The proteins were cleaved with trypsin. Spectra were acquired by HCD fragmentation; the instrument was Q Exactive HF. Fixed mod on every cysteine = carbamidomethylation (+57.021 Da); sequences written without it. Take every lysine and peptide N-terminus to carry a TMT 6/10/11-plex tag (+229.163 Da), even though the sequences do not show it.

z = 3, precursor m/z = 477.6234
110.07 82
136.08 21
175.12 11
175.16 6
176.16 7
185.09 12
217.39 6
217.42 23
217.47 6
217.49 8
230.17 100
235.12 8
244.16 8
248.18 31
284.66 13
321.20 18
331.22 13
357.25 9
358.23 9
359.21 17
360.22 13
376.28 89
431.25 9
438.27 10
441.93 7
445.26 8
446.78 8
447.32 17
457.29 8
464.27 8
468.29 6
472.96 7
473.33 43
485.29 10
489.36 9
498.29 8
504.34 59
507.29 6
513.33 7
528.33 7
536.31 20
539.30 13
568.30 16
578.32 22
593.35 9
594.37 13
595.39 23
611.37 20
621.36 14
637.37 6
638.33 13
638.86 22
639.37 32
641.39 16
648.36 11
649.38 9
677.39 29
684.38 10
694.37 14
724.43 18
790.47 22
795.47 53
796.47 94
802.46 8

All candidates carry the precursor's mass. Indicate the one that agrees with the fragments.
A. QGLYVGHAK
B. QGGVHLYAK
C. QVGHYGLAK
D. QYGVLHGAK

D. The b and y ions that match come to 7 for A, 3 for B, 4 for C and 10 for D.

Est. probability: 99%
Interpreted peaks:
| m/z | ion |
|---|---|
| 376.28 | y1 |
| 447.32 | y2 |
| 504.34 | y3 |
| 641.39 | y4 |
| 321.20 | y4^2+ |
| 358.23 | b1 |
| 578.32 | b3 |
| 677.39 | b4 |
| 790.47 | b5 |
| 464.27 | b6^2+ |
| 110.07 | immonium H |
| 136.08 | immonium Y |
| 230.17 | intact tag |